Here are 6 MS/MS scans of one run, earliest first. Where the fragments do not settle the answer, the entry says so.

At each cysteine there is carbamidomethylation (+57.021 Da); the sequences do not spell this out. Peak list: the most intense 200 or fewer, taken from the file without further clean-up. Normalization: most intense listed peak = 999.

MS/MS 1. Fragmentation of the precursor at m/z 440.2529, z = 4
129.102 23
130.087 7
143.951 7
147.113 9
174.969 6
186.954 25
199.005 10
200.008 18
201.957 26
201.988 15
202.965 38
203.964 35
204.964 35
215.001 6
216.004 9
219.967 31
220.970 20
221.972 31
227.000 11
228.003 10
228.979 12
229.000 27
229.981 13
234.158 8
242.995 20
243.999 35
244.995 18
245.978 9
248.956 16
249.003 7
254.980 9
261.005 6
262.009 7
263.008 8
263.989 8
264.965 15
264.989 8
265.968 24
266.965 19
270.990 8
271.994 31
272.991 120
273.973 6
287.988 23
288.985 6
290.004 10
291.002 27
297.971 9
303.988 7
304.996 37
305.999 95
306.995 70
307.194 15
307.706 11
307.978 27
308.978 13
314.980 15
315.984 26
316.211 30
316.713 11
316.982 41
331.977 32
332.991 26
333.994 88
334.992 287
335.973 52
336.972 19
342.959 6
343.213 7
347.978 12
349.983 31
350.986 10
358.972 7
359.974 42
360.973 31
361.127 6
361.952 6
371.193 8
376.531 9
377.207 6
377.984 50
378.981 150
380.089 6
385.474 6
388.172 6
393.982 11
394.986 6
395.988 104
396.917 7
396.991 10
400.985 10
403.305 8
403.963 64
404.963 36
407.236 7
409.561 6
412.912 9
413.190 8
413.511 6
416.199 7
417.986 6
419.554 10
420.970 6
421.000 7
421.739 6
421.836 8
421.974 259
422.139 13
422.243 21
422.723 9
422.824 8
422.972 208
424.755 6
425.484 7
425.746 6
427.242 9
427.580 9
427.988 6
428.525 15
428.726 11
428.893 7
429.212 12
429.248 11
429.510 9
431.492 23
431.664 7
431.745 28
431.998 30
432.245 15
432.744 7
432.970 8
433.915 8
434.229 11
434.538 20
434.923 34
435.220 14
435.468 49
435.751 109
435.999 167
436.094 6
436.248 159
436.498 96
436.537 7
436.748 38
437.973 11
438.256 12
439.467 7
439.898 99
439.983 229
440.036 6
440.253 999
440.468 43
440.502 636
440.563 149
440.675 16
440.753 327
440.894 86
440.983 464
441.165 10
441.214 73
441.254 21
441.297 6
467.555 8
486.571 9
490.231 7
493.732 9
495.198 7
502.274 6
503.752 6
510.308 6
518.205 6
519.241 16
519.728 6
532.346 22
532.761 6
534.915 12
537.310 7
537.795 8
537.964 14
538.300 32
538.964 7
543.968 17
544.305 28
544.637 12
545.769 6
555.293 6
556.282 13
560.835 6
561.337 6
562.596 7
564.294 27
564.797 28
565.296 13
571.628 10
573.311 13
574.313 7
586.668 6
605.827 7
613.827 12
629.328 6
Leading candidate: KRAKEAAEQDVEKKK
Assignment confidence: moderate, 70%
Not ruled out: other (very weak, 30%)
Assigned peaks: y1-18 at 129.102 | y1-17 at 130.087 | y1 at 147.113 | b4-17^2 at 234.158 | b5^2 at 307.194 | y5^2 at 316.211 | y5^2+i at 316.713 | b10^3 at 376.531 | y3 at 403.305 | precursor-18^4 at 435.751 | precursor-17^4 at 435.999 | precursor-17^4+i at 436.248 | precursor-17^4+2i at 436.498 | precursor-17^4+3i at 436.748 | precursor^4 at 440.253 | precursor^4+i at 440.502 | precursor^4+2i at 440.753 | y8^2 at 502.274 | y4 at 532.346 | y9^2 at 537.795 | b14^3 at 537.964 | y14^3 at 543.968 | y14^3+i at 544.305 | y14^3+2i at 544.637 | b10-18^2 at 555.293 | b10^2 at 564.294 | y10-17^2 at 564.797 | y10-17^2+i at 565.296 | y10^2 at 573.311 | precursor^3 at 586.668 | b11^2 at 613.827

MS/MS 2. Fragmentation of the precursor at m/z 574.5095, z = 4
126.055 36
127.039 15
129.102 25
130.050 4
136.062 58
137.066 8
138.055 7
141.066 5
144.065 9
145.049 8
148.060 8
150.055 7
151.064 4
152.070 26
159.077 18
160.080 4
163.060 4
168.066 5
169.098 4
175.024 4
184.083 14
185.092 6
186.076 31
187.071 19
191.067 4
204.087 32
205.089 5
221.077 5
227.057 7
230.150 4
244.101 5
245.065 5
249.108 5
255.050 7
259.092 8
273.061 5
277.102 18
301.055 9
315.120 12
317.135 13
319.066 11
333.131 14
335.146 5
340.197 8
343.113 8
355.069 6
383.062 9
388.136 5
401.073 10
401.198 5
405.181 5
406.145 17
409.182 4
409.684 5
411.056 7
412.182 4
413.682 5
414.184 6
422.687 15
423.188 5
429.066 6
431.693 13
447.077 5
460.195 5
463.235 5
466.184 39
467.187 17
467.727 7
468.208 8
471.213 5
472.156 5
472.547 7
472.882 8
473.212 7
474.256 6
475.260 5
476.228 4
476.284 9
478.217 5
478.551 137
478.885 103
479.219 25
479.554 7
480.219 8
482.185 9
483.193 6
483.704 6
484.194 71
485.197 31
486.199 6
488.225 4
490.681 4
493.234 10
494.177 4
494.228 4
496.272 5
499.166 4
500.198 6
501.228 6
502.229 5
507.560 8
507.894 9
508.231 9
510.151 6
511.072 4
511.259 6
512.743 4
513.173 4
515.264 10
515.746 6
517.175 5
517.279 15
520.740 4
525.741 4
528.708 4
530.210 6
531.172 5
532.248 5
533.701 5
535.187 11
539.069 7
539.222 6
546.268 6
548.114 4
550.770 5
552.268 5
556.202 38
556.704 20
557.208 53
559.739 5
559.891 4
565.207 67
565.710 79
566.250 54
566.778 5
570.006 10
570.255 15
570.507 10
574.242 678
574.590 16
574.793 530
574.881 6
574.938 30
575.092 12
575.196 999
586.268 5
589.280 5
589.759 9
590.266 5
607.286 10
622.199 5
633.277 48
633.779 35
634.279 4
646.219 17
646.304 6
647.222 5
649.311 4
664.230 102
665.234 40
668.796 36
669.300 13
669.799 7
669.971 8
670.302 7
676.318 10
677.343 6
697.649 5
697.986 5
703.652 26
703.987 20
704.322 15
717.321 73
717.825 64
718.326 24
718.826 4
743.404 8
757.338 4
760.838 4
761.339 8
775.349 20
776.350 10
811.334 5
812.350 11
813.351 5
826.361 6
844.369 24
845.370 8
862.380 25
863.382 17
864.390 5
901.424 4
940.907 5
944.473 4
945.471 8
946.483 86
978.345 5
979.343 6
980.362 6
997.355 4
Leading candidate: GETKTEESPASDEAGEKEAKSD
Assignment confidence: very strong, 99%
Not ruled out: n/a
PTMs: none; Monoisotopic mass: 2294.0034 Da; Error: +2.4 ppm
Assigned peaks: a2 at 159.077 | a2+i at 160.080 | b2 at 187.071 | y2 at 221.077 | b8-18^2 at 422.687 | b8-18^2+i at 423.188 | b8^2 at 431.693 | y9^2 at 467.727 | b9-18^2 at 471.213 | y14^3 at 478.551 | y14^3+i at 478.885 | y14^3+2i at 479.219 | y14^3+3i at 479.554 | internal-PASDE at 500.198 | y15^3 at 507.560 | y15^3+i at 507.894 | y15^3+2i at 508.231 | y10^2 at 532.248 | precursor-18^4 at 570.006 | precursor-17^4 at 570.255 | precursor-17^4+i at 570.507 | y11^2 at 589.759 | y11^2+i at 590.266 | y12^2 at 633.277 | y12^2+i at 633.779 | y12^2+2i at 634.279 | b6 at 646.304 | y13^2 at 668.796 | y13^2+i at 669.300 | y13^2+2i at 669.799 | y19^3 at 669.971 | y19^3+i at 670.302 | y6 at 677.343 | y20^3 at 703.652 | y20^3+i at 703.987 | y20^3+2i at 704.322 | y14^2 at 717.321 | y14^2+i at 717.825 | y14^2+2i at 718.326 | y14^2+3i at 718.826 | b7-18 at 757.338 | y15^2 at 760.838 | b7 at 775.349 | b7+i at 776.350 | b8-18 at 844.369 | b8-18+i at 845.370 | b8 at 862.380 | b8+i at 863.382 | b8+2i at 864.390

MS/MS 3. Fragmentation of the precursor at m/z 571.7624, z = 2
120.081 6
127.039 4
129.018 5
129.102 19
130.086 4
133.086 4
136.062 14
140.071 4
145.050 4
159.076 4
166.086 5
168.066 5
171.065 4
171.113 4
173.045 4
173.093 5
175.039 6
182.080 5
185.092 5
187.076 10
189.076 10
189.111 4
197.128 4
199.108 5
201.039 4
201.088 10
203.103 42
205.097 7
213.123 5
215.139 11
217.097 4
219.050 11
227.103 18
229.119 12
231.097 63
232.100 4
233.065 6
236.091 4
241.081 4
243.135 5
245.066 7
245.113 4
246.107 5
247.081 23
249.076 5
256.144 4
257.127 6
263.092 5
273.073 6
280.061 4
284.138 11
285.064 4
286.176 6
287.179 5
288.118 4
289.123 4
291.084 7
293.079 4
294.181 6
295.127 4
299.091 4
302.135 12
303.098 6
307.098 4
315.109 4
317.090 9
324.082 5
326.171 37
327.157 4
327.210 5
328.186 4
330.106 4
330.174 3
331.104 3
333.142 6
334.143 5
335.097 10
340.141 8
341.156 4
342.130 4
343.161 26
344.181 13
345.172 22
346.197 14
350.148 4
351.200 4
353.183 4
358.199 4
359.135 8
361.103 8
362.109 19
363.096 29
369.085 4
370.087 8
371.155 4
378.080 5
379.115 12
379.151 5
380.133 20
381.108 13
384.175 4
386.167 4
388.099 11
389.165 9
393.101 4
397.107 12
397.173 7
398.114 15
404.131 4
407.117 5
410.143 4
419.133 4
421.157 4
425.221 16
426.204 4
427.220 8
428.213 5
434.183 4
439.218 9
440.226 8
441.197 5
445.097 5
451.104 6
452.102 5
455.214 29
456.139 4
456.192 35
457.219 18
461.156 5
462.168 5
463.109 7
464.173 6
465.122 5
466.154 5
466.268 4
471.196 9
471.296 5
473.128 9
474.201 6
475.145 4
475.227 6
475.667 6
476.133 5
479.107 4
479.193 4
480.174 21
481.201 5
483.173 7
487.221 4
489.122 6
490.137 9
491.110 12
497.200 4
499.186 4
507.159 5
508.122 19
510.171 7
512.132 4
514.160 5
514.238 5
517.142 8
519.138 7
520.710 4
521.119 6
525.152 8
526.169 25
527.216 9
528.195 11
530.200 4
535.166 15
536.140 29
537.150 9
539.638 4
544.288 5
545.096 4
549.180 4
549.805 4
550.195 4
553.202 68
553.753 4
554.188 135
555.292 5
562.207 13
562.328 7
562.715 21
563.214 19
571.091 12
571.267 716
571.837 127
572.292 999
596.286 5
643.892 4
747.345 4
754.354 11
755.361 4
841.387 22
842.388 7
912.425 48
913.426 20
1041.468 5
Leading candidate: TEASGTGNMKF
Assignment confidence: very strong, 99%
Not ruled out: n/a
PTMs: none; Monoisotopic mass: 1141.5074 Da; Error: +2.5 ppm
Assigned peaks: Imm-F at 120.081 | y1 at 166.086 | a2 at 203.103 | b2 at 231.097 | b2+i at 232.100 | y2 at 294.181 | b3 at 302.135 | b4-18 at 371.155 | b4 at 389.165 | y3 at 425.221 | y5 at 596.286 | y7 at 754.354 | y7+i at 755.361 | y8 at 841.387 | y8+i at 842.388 | y9 at 912.425 | y9+i at 913.426 | y10 at 1041.468

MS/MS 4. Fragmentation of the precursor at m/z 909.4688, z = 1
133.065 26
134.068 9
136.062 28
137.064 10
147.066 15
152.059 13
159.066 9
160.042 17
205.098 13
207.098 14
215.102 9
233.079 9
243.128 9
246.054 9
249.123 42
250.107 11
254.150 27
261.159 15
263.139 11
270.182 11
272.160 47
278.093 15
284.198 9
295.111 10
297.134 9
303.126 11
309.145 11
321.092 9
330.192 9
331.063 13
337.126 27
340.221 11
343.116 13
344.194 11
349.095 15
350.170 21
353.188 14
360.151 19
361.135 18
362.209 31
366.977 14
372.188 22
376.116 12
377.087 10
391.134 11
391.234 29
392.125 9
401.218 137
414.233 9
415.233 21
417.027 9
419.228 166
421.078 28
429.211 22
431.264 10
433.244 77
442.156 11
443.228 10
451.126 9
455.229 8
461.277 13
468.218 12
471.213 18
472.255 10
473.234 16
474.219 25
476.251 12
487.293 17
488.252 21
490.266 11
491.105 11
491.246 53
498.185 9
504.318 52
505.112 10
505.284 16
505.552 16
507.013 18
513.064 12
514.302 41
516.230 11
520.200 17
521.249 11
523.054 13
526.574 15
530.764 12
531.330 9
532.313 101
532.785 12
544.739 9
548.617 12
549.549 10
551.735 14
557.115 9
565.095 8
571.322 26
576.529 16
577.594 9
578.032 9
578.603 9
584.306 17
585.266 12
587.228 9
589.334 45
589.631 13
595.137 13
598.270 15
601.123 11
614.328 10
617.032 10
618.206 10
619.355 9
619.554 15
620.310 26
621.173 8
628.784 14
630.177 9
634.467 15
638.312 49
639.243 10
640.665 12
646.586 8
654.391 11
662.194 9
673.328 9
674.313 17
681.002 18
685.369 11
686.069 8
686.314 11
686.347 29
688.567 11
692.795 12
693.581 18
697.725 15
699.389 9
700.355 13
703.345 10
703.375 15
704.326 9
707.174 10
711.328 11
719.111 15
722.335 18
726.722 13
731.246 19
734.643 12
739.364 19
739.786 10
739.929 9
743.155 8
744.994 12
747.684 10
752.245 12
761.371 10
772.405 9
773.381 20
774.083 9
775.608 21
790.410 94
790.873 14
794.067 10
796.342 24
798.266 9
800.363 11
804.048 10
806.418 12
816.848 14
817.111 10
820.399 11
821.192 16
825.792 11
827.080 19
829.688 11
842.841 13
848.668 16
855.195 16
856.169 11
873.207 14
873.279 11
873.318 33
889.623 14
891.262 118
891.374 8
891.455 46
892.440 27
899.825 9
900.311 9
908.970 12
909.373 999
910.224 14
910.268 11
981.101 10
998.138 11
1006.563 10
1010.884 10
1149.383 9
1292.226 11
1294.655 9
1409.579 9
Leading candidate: AVTFIGNST
Assignment confidence: very strong, 99%
Not ruled out: n/a
PTMs: none; Monoisotopic mass: 908.4603 Da; Error: +1.3 ppm
Assigned peaks: y2 at 207.098 | internal-TF at 249.123 | internal-FI at 261.159 | b3 at 272.160 | internal-TFI-18 at 344.194 | y4-18 at 360.151 | y4-17 at 361.135 | internal-TFI at 362.209 | internal-IGNS at 372.188 | a4 at 391.234 | b4-18 at 401.218 | b4 at 419.228 | internal-VTFI at 461.277 | y5-18 at 473.234 | y5-17 at 474.219 | y5 at 491.246 | a5 at 504.318 | b5-18 at 514.302 | b5 at 532.313 | b6-18 at 571.322 | b6 at 589.334 | y6 at 638.312 | b7-18 at 685.369 | b7-17 at 686.347 | b7 at 703.375 | y7-17 at 722.335 | y7 at 739.364 | b8-18 at 772.405 | b8-17 at 773.381 | b8 at 790.410 | precursor-18 at 891.455 | precursor-17 at 892.440

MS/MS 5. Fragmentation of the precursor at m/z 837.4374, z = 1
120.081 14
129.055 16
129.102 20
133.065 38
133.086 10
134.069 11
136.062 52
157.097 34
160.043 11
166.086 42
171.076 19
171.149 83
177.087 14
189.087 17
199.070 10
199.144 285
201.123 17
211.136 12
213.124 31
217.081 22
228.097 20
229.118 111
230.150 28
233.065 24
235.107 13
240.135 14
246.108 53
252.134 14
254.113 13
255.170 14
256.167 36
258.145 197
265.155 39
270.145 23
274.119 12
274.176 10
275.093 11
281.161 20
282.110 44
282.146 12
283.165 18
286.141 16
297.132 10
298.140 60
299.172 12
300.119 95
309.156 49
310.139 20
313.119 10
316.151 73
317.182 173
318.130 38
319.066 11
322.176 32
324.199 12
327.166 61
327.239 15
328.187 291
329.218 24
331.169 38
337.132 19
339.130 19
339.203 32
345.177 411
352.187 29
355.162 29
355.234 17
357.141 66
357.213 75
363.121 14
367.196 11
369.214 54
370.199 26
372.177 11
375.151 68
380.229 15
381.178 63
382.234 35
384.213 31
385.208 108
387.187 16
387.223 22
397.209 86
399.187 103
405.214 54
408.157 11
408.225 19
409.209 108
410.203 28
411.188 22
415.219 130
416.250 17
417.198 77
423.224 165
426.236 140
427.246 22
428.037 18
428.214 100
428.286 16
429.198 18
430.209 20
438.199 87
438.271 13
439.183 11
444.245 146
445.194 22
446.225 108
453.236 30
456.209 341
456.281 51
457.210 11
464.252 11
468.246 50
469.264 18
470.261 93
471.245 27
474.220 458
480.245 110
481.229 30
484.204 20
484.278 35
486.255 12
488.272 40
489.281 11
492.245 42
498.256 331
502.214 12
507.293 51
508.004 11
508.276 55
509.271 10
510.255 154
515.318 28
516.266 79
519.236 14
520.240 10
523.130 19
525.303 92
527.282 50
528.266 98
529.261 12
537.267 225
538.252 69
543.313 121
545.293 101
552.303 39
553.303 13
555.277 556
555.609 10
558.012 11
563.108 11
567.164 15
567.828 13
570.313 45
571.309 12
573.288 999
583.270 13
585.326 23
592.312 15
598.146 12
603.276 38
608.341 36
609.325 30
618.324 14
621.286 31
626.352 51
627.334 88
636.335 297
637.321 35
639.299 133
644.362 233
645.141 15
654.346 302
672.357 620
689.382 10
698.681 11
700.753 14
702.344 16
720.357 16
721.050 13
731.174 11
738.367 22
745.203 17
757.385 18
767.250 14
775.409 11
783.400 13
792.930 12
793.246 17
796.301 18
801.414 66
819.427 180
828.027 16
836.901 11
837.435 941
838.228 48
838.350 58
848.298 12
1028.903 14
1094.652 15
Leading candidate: VVESTGVF
Assignment confidence: very strong, 99%
Not ruled out: n/a
PTMs: none; Monoisotopic mass: 836.4280 Da; Error: +2.6 ppm
Assigned peaks: Imm-F at 120.081 | internal-GV-28 at 129.102 | internal-GV at 157.097 | y1 at 166.086 | internal-ST-18 at 171.076 | a2 at 171.149 | internal-ST at 189.087 | internal-ES-18 at 199.070 | b2 at 199.144 | internal-VE-28 at 201.123 | internal-ES at 217.081 | internal-STG-18 at 228.097 | internal-VE at 229.118 | internal-TGV-18 at 240.135 | internal-STG at 246.108 | internal-TGV at 258.145 | y2 at 265.155 | internal-VES-18 at 298.140 | internal-EST-18 at 300.119 | internal-VES at 316.151 | internal-EST at 318.130 | y3 at 322.176 | b3 at 328.187 | internal-STGV at 345.177 | internal-ESTG at 375.151 | a4 at 387.223 | b4-18 at 397.209 | y4-18 at 405.214 | b4 at 415.219 | internal-VEST at 417.198 | y4 at 423.224 | a5 at 488.272 | y5-18 at 492.245 | b5-18 at 498.256 | y5 at 510.255 | b5 at 516.266 | a6 at 545.293 | b6-18 at 555.277 | b6 at 573.288 | y6-18 at 621.286 | y6 at 639.299 | a7 at 644.362 | b7-18 at 654.346 | b7 at 672.357 | y7-18 at 720.357 | y7 at 738.367 | precursor-18 at 819.427 | precursor at 837.435

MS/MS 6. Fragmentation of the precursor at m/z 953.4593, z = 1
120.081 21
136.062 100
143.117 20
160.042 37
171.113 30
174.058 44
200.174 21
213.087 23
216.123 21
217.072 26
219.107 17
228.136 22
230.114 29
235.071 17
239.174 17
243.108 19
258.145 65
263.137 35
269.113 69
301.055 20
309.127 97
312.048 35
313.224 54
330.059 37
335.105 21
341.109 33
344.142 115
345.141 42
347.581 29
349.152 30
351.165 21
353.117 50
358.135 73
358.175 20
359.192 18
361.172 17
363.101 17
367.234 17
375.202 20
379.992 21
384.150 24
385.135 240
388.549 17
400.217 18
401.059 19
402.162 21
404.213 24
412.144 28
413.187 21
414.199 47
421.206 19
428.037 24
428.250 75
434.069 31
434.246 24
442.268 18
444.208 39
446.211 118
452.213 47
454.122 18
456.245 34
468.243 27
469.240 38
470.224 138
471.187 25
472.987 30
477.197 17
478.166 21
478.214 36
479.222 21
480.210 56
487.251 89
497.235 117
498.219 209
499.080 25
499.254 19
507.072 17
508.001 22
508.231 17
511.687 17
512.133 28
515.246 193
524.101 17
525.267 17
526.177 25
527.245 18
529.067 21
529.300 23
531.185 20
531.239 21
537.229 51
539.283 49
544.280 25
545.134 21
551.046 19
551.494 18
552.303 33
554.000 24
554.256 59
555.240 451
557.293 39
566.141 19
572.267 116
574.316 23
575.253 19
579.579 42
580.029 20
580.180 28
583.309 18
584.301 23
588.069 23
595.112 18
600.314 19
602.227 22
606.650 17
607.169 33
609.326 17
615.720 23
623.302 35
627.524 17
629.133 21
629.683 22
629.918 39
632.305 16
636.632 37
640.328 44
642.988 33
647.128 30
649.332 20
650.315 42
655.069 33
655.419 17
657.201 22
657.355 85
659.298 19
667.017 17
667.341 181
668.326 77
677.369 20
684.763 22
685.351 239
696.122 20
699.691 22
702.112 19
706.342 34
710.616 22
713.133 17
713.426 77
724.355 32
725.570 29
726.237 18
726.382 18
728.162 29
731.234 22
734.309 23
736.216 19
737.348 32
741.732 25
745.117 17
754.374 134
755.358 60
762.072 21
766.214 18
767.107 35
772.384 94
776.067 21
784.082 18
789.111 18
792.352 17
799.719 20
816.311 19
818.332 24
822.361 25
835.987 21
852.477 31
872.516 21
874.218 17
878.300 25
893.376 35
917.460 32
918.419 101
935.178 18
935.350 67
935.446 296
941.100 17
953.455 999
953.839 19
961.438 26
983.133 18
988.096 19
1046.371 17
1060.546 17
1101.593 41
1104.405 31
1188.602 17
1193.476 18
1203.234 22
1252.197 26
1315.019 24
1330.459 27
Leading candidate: QTDGLGLSY
Assignment confidence: very strong, 99%
Not ruled out: n/a
PTMs: none; Monoisotopic mass: 952.4502 Da; Error: +1.9 ppm
Assigned peaks: internal-GL-28 at 143.117 | internal-GL at 171.113 | internal-GLG at 228.136 | b2 at 230.114 | internal-GLS at 258.145 | y2 at 269.113 | b3 at 345.141 | b4-18 at 384.150 | b4-17 at 385.135 | b4 at 402.162 | y4-18 at 421.206 | a5 at 487.251 | b5-18 at 497.235 | b5-17 at 498.219 | b5 at 515.246 | y5 at 552.303 | b6-18 at 554.256 | b6-17 at 555.240 | b6 at 572.267 | y6 at 609.326 | a7 at 657.355 | b7-18 at 667.341 | b7-17 at 668.326 | b7 at 685.351 | y7-18 at 706.342 | y7 at 724.355 | b8-18 at 754.374 | b8-17 at 755.358 | b8 at 772.384 | precursor-18 at 935.446 | precursor at 953.455

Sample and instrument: Organism of origin: Homo sapiens. There was no protease digestion in this experiment. The fragments were produced by HCD.